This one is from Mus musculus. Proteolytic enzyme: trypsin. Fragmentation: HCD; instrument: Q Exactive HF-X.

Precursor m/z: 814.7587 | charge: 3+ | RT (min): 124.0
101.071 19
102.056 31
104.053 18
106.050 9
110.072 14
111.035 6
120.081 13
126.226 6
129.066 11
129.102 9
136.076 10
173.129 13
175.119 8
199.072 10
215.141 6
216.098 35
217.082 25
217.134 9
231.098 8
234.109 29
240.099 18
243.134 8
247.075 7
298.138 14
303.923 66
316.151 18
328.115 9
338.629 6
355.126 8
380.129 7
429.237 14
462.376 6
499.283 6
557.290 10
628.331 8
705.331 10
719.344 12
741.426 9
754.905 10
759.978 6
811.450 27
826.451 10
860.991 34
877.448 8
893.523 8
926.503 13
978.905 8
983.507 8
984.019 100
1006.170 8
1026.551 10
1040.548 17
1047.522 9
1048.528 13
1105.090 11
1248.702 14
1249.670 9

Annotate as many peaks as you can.
106.050  y1
234.109  y2
316.151  b3
429.237  b4
557.290  b5
628.331  b6
741.426  b7
1248.702  b11
754.905  b13^2
811.450  b14^2
860.991  b15^2
926.503  b16^2
984.019  b17^2
1040.548  b18^2
1105.090  b19^2
216.098  y2-H2O
217.082  y2-NH3
298.138  b3-H2O
215.141  internal-EI-CO
243.134  internal-EI
247.075  internal-MD
719.344  internal-PYLVMD
101.071  Q immonium
102.056  E immonium
104.053  M immonium
110.072  H immonium
136.076  Y immonium

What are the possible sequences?
DSLLQALKEIHPYLVMDLEQS
How sure: almost certain

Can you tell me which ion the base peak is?
m/z 984.019 is b17^2: the first 17 residues (DSLLQALKEIHPYLVMD), charge 2+.

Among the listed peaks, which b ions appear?
b3, b4, b5, b6, b7, b11, b13, b14, b15, b16, b17, b18 and b19.

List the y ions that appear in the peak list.
y1 and y2.

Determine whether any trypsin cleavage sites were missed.
Missed sites: 1, after K8.